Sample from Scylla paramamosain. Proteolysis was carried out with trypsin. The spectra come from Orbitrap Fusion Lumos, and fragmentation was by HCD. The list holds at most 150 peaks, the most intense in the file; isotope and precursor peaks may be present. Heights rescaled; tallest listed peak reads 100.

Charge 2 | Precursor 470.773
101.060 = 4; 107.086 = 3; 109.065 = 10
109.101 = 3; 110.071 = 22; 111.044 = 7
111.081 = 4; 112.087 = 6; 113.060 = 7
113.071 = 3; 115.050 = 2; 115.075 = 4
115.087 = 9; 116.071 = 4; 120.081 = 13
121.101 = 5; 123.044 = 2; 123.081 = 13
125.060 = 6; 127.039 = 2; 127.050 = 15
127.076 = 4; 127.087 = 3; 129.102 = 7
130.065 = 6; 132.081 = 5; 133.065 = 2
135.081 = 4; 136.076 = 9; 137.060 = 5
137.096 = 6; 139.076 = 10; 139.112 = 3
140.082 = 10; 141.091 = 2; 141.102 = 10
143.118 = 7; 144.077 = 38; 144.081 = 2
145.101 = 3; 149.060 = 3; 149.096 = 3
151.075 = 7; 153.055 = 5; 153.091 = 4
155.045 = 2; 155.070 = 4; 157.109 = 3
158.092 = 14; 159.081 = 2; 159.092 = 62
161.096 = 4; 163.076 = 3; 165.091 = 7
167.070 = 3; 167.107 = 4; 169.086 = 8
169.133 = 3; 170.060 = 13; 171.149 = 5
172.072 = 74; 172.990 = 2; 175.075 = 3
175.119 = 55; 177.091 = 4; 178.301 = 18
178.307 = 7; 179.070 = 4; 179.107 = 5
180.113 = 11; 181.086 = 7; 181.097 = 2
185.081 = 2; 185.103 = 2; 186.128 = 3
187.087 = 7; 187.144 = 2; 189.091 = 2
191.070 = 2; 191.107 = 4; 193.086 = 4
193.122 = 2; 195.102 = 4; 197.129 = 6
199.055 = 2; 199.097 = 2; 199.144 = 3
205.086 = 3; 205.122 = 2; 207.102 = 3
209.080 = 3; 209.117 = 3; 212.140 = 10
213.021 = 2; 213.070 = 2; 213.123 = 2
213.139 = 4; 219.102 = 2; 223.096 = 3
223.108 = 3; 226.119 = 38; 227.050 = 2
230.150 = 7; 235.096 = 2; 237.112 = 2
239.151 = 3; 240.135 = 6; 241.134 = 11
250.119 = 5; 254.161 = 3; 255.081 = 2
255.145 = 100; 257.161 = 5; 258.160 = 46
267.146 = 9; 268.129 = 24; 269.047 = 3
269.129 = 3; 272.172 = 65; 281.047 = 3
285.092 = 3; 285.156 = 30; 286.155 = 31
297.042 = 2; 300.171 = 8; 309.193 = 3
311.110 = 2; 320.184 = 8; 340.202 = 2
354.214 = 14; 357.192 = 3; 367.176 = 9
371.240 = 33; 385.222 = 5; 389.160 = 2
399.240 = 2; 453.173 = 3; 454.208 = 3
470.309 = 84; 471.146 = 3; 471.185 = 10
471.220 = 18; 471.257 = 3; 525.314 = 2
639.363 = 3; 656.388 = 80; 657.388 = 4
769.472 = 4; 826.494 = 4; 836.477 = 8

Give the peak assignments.
imm(R-NH3) at 112.087 | a2+ at 144.077 | b2-NH3+ at 155.045 | y1-H2O+ at 157.109 | y1-NH3+ at 158.092 | imm(W) at 159.092 | int VP-CO at 169.133 | int VV-CO at 171.149 | b2+ at 172.072 | y1+ at 175.119 | int VP at 197.129 | int VV at 199.144 | y2-H2O+ at 254.161 | y2-NH3+ at 255.145 | a3+ at 257.161 | int WV-CO at 258.160 | b3-H2O+ at 267.146 | b3-NH3+ at 268.129 | y2+ at 272.172 | b3+ at 285.156 | int WV at 286.155 | int LW at 300.171 | y5-NH3++ at 320.184 | y3-NH3+ at 354.214 | int GLW at 357.192 | y3+ at 371.240 | int WVV at 385.222 | int LWV at 399.240 | b4-NH3+ at 454.208 | y5-NH3+ at 639.363 | y5+ at 656.388 | y5+ 13C at 657.388 | y6+ at 769.472 | y7+ at 826.494

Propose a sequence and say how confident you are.
1. NGLWVVPR	0.98